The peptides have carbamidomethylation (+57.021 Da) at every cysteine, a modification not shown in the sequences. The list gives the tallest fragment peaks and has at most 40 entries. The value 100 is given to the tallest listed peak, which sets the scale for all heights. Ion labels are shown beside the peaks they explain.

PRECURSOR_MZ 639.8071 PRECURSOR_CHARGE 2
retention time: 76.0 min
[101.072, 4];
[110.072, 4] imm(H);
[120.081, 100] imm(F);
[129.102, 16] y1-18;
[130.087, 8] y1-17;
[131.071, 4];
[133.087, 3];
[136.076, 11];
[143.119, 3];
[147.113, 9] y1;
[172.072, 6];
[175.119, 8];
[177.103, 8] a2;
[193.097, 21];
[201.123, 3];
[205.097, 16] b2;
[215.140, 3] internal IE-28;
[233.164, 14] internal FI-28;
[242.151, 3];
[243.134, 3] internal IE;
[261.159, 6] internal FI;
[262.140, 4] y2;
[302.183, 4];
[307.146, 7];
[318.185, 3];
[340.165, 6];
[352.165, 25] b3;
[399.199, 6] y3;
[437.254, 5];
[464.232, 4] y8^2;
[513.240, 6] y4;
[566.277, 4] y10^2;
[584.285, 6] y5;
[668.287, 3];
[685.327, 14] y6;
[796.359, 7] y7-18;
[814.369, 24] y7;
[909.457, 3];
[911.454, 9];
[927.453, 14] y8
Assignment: FGFIETANHDK (confidence 0.99)
Calculated mass: 1277.6041 Da | Explained intensity: 74% | Backbone bonds with an ion: 10 of 10 | Protein match: Cold shock domain-containing protein E1 (CSDE1, O75534) | Location: 530-540 | Precursor neutral mass: 1277.600 Da | Termini: one end was not made by the enzyme | Order not fixed by the main ion series: none

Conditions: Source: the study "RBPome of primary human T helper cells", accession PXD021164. In terms of species, the sample is from Homo sapiens. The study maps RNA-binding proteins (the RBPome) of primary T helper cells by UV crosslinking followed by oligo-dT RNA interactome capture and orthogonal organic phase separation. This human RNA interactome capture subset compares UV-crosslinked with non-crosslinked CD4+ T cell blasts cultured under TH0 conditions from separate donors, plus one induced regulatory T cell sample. Sample details: material: CD4+ T helper cells (TH0 culture); treatment: UV crosslinking; extract: oligo-dT RNA interactome capture eluate, RNase treated. The protease used was trypsin. MS2 spectra: HCD, acquired on Q Exactive HF.